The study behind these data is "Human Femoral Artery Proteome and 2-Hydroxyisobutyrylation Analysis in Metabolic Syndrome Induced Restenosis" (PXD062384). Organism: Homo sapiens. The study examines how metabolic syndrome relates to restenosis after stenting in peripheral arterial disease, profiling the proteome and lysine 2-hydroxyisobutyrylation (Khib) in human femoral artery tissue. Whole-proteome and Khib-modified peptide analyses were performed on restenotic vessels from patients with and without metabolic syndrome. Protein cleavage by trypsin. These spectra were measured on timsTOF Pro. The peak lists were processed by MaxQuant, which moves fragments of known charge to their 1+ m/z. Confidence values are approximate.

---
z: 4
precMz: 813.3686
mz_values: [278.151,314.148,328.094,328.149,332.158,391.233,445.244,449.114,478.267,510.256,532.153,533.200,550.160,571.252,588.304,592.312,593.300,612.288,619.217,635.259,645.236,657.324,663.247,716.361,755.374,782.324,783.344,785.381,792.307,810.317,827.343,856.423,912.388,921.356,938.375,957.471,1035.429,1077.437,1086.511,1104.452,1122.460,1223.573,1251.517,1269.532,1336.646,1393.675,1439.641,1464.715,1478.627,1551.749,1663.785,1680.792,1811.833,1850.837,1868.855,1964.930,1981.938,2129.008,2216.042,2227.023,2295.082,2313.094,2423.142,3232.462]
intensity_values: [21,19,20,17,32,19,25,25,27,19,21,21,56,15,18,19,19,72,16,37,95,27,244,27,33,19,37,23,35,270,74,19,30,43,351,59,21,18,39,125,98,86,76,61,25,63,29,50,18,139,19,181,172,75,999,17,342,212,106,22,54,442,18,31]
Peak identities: 278.151: y2+, 391.233: y3+, 478.267: y4+, 592.312: y5+, 755.374: y6+, 856.423: y7+, 957.471: y8+, 1086.511: y9+, 1223.573: y10+, 612.288: y10++, 1336.646: y11+, 1393.675: y12+, 1464.715: y13+, 1551.749: y14+, 1680.792: y15+, 1811.833: y16+, 1868.855: y17+, 1981.938: y18+, 2129.008: y19+, 2216.042: y20+, 2313.094: y21+, 449.114: b3+, 550.160: b4+, 663.247: b5+, 810.317: b6+, 938.375: b7+, 1035.429: b8+, 1122.460: b9+, 1269.532: b10+, 1439.641: b12+, 1850.837: y17-H2O+, 1964.930: y18-NH3+, 2295.082: y21-H2O+, 2423.142: y22-H2O+, 532.153: b4-H2O+, 645.236: b5-H2O+, 792.307: b6-H2O+, 921.356: b7-NH3+, 1104.452: b9-H2O+, 1251.517: b10-H2O+, 782.324: a6+, 314.148: int(PSF-H2O), 328.149: int(PET), 332.158: int(PSF), 445.244: int(PSFI), 588.304: int(PETLF), 716.361: int(PETLFQ)
Suggested sequence: C[Cysteinyl]PETLFQPSFIGMESAGIHETTYNSIMK
Confidence: fairly high, 85%
Alternative assignments: another sequence or form, very low, 15%
Monoisotopic mass: 3249.4491 Da
Error: -1.2 ppm
Intensity explained: 92%
Bonds covered: 24 of 27
Residues whose order the peaks leave open: C1-E3, M27-K28